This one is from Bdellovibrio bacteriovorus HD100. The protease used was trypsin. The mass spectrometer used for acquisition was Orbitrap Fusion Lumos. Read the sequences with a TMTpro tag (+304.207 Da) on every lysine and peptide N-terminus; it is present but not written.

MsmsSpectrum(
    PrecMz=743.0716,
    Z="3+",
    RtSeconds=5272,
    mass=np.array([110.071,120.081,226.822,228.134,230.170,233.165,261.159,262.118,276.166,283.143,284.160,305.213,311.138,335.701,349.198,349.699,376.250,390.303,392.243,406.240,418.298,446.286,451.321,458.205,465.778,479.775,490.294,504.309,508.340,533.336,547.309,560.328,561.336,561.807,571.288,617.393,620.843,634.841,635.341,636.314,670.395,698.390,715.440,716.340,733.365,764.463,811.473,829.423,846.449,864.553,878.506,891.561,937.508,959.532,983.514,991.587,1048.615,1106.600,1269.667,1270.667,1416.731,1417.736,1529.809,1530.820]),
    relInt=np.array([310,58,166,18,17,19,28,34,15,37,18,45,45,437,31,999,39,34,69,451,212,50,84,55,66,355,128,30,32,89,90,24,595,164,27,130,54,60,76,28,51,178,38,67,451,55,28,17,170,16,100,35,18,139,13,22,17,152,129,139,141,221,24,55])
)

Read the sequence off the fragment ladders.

The neutral mass is 2226.193 Da for the 3+ precursor at m/z 743.0716.

For the y series, read from the C-terminus and start from water plus a proton (19.018):
y2 276.166: +257.148 = maybe R + T; order not shown
y? 636.314: +360.148 = unidentified residues
y? 733.365: +97.051 = P
y? 846.449: +113.084 = L/I
y? 959.532: +113.083 = L/I
y? 1106.600: +147.068 = F
y? 1269.667: +163.067 = Y
y? 1416.731: +147.064 = F
y? 1529.809: +113.078 = L/I
Difference between MH+ and the last y ion: 697.39 = unidentified residues

b ions in order from the N-terminus, measured from a proton (1.007):
b1 376.250: +375.243 = A with the terminal +304.21
b2 490.294: +114.044 = N
b3 561.336: +71.042 = A
b4 698.390: +137.054 = H
b5 811.473: +113.083 = L/I

So far the sequence reads ANAHLFYFLLP{360.148}{257.148}, with masses in place of the unread parts. I and L are not distinguished.

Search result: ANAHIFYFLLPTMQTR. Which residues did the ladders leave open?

TMQ accounts for the 360.148 gap (calc. 360.147).
TR accounts for the 257.148 gap (calc. 257.149).
Peptide mass: 2226.194 Da (calculated).

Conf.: very strong
What each peak is:
276.166  y2
636.314  y5
733.365  y6
846.449  y7
959.532  y8
1106.600  y9
1269.667  y10
635.341  y10(2+)
1416.731  y11
1529.809  y12
376.250  b1
490.294  b2
561.336  b3
698.390  b4
349.699  b4(2+)
811.473  b5
406.240  b5(2+)
479.775  b6(2+)
634.841  b8(2+)
716.340  y6-NH3
829.423  y7-NH3
533.336  a3
670.395  a4
233.165  internal-IF-CO
261.159  internal-IF
283.143  internal-FY-CO
311.138  internal-FY
458.205  internal-FYF
571.288  internal-IFYF
110.071  imm H
120.081  imm F
305.213  intact tag
1270.667  y10 13C
1417.736  y11 13C